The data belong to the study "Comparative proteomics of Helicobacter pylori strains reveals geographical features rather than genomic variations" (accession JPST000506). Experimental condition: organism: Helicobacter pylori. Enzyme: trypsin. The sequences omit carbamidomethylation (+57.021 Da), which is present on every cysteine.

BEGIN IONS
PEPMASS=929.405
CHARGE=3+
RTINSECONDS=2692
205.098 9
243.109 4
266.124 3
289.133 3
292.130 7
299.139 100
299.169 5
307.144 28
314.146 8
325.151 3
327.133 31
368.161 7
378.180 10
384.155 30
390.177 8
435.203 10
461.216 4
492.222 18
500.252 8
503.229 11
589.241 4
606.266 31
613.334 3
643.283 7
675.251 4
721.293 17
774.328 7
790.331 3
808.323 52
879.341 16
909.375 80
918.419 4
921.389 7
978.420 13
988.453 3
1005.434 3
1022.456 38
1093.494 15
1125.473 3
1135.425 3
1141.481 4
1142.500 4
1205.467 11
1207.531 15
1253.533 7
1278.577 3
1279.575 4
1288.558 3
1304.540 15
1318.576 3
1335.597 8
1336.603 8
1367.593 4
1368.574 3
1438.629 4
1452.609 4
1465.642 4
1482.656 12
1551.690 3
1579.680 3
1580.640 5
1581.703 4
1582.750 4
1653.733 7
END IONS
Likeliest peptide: YYGFMDYGHAVFGANALTSDNGGACK
How sure: high
PTMs: only the fixed ones | Molecular formula: C123H172N32O39S2 | Explained intensity: 79% | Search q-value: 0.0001 | Measured neutral mass: 2785.193 Da
Peak labels:
a2: 299.139
y9: 909.375
y8: 808.323
y10: 1022.456
y6: 606.266
b2: 327.133
b3: 384.155
y2: 307.144
y5: 492.222
y7: 721.293
b11: 1304.540
y12: 1207.531
y11: 1093.494
y15: 1482.656
b10: 1205.467
y3: 378.180
y4: 435.203
GF internal: 205.098
y14 M+1: 1336.603
GANA internal: 314.146
y14: 1335.597
FGAN internal: 390.177
YGF internal: 368.161
NAL internal: 299.169
y6-NH3: 589.241
GAN internal: 243.109
y13 M+1: 1279.575
y15-NH3: 1465.642
y13: 1278.577
b14: 1579.680
y2-H2O: 289.133
GHA internal: 266.124
y10-NH3: 1005.434
b14^2+: 790.331
y14-NH3: 1318.576